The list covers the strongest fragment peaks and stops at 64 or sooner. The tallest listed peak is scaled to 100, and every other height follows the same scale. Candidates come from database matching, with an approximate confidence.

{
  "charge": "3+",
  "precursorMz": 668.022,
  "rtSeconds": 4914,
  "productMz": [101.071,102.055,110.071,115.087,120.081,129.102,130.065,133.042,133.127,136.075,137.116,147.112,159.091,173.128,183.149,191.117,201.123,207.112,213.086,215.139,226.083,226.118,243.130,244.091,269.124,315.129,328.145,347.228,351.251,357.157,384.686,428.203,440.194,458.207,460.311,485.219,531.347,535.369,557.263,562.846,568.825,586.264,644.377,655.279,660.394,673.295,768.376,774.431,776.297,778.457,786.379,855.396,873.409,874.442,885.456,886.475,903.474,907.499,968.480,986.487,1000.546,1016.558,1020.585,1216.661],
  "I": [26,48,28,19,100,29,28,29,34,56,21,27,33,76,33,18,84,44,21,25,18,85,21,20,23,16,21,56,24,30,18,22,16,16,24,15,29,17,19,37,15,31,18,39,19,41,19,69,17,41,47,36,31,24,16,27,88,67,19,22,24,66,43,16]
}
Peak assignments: immonium Q (101.071), immonium E (102.055), y1-H2O (129.102), y1 (147.112), a2 (173.128), b2 (201.123), NEA internal (315.129), y3 (347.228), PQM internal (357.157), PQMT internal (458.207), y4 (460.311), y5 (531.347), PQMTQ internal (586.264), y6 (660.394), PQMTQS internal (673.295), y7 (774.431), b7 (786.379), b8-H2O (855.396), b8 (873.409), y8-H2O (885.456), y8 (903.474), b9-H2O (968.480), b9 (986.487), y9 (1016.558)
Shortlist:
  LSPQMTQSLLENEALSLK [0.99]
Modifications: none
Monoisotopic mass: 2001.0452 Da
Protein match: Netrin receptor UNC5C (UNC5C, O95185)
Residues: 501-518
Protein's organism: Homo sapiens

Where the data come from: Organism of origin: Homo sapiens. Experimental condition: extract: whole proteome; method: triplex SILAC (light/medium/heavy), basic reversed-phase fractionation, Q Exactive; silac mix: light lenalidomide 1 uM, medium lenalidomide 10 uM, heavy DMSO; fraction: 16. Proteolysis: trypsin. Fragmentation: HCD.